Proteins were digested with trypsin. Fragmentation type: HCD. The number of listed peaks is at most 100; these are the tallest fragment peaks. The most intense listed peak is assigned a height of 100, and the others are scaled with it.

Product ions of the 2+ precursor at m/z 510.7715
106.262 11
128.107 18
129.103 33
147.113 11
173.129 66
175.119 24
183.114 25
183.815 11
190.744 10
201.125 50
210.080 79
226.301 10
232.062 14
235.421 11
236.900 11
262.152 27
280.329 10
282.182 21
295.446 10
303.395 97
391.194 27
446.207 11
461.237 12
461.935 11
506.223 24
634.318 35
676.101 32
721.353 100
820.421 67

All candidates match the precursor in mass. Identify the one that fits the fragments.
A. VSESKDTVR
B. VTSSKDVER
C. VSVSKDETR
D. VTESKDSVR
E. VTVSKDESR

Option E. Compare the matched b and y ions: 2 for A, 4 for B, 2 for C, 4 for D and 9 for E.

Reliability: high, 99%
Fragment assignments:
- y1+, 175.119
- y2+, 262.152
- y3+, 391.194
- y4+, 506.223
- y5+, 634.318
- y6+, 721.353
- y7+, 820.421
- y8++, 461.237
- b2+, 201.125
- b2-H2O+, 183.114
- b3-H2O+, 282.182
- a2+, 173.129